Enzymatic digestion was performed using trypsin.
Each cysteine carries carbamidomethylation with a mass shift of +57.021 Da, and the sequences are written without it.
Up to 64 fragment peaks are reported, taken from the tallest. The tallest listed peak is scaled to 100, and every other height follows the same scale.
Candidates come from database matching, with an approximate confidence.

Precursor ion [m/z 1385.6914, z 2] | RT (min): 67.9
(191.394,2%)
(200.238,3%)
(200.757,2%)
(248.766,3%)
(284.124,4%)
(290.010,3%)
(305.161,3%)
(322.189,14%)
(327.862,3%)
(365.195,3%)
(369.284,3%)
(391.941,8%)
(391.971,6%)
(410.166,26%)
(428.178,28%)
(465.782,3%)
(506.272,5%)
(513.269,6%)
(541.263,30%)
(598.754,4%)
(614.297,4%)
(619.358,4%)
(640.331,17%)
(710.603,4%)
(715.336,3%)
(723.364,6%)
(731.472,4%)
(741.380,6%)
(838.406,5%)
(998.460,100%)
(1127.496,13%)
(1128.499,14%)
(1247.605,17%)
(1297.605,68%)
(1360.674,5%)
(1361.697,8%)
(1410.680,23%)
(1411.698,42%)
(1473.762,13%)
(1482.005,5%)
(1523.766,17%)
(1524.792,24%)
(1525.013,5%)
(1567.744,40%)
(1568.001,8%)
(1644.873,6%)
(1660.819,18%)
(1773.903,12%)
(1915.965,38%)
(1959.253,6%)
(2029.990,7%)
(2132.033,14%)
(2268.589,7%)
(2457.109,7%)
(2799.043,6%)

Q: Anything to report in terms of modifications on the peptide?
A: Yes, report cyclisation to pyroglutamate on the N-terminus.

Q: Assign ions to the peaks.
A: y(2) +FR at 322.189, y(4) +YE at 614.297, y(5) +T at 715.336, y(8) +PGE at 998.460, y(9) +E at 1127.496, y(11) +GL at 1297.605, y(12) +I at 1410.680, y(13) +L at 1523.766, y(14) +H at 1660.819, y(17) +PSA at 1915.965, y(18) +N at 2029.990, b(3) +[Gln->pyro-Glu]-QAT at 284.124, b(5) +SG at 428.178, b(6) +L at 541.263, b(7) +V at 640.331, b(8) +T at 741.380, b(13) at 1247.605, b(14) +L at 1360.674, b(15) +I at 1473.762, y(2)-NH3 at 305.161, b(5)-H2O at 410.166, b(8)-H2O at 723.364, b(9)-NH3 at 838.406, a(6) at 513.269, PSAHL internal at 506.272, PSAHLI internal at 619.358, y(9) iso1 at 1128.499

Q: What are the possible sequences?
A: {"[Gln->pyro-Glu]-QATSGLVTNPSAHLIGLEPGETYEFR": "99%"}

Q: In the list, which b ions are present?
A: b3, b5, b6, b7, b8, b13, b14 and b15.

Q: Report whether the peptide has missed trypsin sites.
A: No missed sites.

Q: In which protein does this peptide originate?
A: non-specific serine/threonine protein kinase (A0A5K4ELN3), residues 3835 to 3860; number of other genes with the same peptide: 1.

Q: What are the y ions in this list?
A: y2, y4, y5, y8, y9, y11, y12, y13, y14, y17 and y18.